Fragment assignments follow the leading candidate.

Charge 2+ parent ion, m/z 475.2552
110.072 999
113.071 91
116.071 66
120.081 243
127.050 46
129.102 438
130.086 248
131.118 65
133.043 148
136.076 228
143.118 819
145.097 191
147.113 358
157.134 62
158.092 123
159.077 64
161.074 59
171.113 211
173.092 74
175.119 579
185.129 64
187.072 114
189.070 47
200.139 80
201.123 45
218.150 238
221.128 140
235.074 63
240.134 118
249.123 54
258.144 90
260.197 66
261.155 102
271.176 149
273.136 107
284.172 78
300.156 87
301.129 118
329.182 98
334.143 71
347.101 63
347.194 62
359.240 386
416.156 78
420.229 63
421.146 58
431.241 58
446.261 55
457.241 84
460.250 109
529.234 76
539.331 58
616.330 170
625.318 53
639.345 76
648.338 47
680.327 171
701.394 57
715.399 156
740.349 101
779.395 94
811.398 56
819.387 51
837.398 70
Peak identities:
y1: 147.113
y2: 218.150
y3: 347.194
y4: 446.261
y6: 680.327
y7: 779.395
b2: 171.113
y1-H2O: 129.102
y1-NH3: 130.086
y2-H2O: 200.139
y2-NH3: 201.123
y3-H2O: 329.182
y6-CH4SO: 616.330
y7-CH4SO: 715.399
a2: 143.118
VEA internal: 300.156
VSM[+15.9949] internal: 334.143
Candidate: GIVSM[+15.9949]VEAK (very strong)
PTMs: oxidation on M5 | Theoretical neutral mass: 948.4950 Da | Bonds covered: 6 of 8

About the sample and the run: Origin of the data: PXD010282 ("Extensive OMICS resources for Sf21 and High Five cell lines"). Species listed for the study: Spodoptera frugiperda and Trichoplusia ni. Conditions of this sample: strain: Sf21; material: cells; extract: tryptic peptides, high pH reversed-phase prefractionated; method: MaxQuant Andromeda peak list, HCD FTMS. For digestion, trypsin was used. Peaks come from MaxQuant's processed lists, in which most multiply charged fragments are given as 1+.